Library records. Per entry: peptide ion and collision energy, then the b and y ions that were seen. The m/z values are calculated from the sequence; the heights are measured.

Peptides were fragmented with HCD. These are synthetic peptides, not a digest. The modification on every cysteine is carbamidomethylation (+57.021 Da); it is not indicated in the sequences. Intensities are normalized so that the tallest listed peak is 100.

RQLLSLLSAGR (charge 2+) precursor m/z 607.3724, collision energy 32
175.119 43 y1
285.167 7 b2
303.178 7 y3
356.229 5 b6²⁺
390.210 12 y4
398.251 5 b3
412.771 2 b7²⁺
456.287 5 b8²⁺
503.294 7 y5
511.335 10 b4
520.317 5 b10²⁺
598.367 100 b5
616.378 7 y6
703.410 17 y7
711.451 31 b6
816.494 24 y8
824.535 33 b7
911.567 24 b8
929.578 36 y9
982.604 14 b9
1039.626 31 b10
1057.636 79 y10

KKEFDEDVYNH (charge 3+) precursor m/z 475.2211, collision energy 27
129.102 7 b2²⁺
156.077 54 y1
217.095 2 y3²⁺
257.197 2 b2
266.629 12 y4²⁺
270.120 25 y2
324.143 2 y5²⁺
324.671 18 b5²⁺
386.240 3 b3
389.193 8 b6²⁺
433.183 100 y3
446.706 42 b7²⁺
496.240 8 b8²⁺
532.251 41 y4
577.772 2 b9²⁺
634.793 3 b10²⁺
647.278 43 y5
648.281 15 y10²⁺
776.321 10 y6
777.378 8 b6
891.348 2 y7
892.405 22 b7
991.473 4 b8

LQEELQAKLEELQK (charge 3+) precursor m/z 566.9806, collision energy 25
147.113 2 y1
242.150 23 b2
275.171 1 y2
371.193 2 b3
388.255 2 y3
479.782 2 y8²⁺
500.235 1 b4
517.298 1 y4
543.811 3 y9²⁺
600.353 6 y10²⁺
646.341 2 y5
664.875 11 y11²⁺
729.396 100 y12²⁺
759.425 3 y6
793.425 20 y13²⁺
887.520 1 y7
958.557 2 y8

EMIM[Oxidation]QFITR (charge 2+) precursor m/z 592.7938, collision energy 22
175.119 19 y1
261.090 32 b2
276.167 64 y2
374.174 8 b3
389.251 40 y3
406.210 38 y6²⁺
462.752 100 y7²⁺
521.210 6 b4
528.272 11 y8²⁺
536.319 43 y4
649.268 3 b5
664.378 60 y5
796.337 4 b6
811.413 60 y6
909.421 4 b7
924.497 31 y7

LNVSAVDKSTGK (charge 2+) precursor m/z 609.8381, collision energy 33
147.113 33 y1
204.134 7 y2
228.134 100 b2
305.182 5 y3
327.203 10 b3
392.214 10 y4
403.224 4 y8²⁺
414.235 2 b4
446.740 5 y9²⁺
496.275 3 y10²⁺
520.309 12 y5
553.296 4 y11²⁺
635.336 12 y6
734.404 10 y7
805.441 13 y8
892.473 29 y9
991.542 8 y10

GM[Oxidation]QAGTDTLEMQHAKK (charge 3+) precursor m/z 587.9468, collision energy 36
147.113 41 y1
205.064 61 b2
242.156 5 y4²⁺
275.208 28 y2
333.123 24 b3
346.245 29 y3
483.304 47 y4
492.768 5 y8²⁺
543.292 20 y9²⁺
600.806 20 y10²⁺
611.362 28 y5
651.330 6 y11²⁺
679.840 36 y12²⁺
715.359 18 y13²⁺
742.403 56 y6
871.445 100 y7
984.530 41 y8
1085.577 28 y9
1200.604 8 y10